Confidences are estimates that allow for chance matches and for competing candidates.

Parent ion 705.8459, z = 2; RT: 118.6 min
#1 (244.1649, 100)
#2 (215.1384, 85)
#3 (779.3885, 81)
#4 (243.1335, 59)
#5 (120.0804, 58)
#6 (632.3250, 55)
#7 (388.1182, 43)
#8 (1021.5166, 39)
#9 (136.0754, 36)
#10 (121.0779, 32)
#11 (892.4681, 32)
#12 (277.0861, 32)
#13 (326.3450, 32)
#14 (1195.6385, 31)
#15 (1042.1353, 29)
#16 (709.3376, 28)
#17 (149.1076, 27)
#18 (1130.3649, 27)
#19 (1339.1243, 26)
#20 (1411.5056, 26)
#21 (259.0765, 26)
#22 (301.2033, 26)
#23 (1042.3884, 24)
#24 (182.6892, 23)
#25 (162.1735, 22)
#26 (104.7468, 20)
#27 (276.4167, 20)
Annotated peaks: y2 = 244.16 | y6 = 632.33 | y7 = 779.39 | y8 = 892.47 | y9 = 1021.52 | b2 = 243.13 | a2 = 215.14 | internal EM[Oxidation] = 277.09 | immonium F = 120.08
Proposed sequence: IEM[Oxidation]ELFADTTPK (high, 99%)
Theoretical neutral mass: 1409.6748 Da
Precursor mass error: +1.7 ppm
Intensity explained: 52%
Cleavages seen: 6 of 11
Precursor neutral mass: 1409.677 Da

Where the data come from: The sample derives from Physcomitrium patens. The sample: material: protonema; treatment: low light; mixed genotypes: wild type background (plastid roGFP2 sensor line) and gr1 knockout. Cleaved with trypsin. Fragmentation: HCD; instrument: Q Exactive.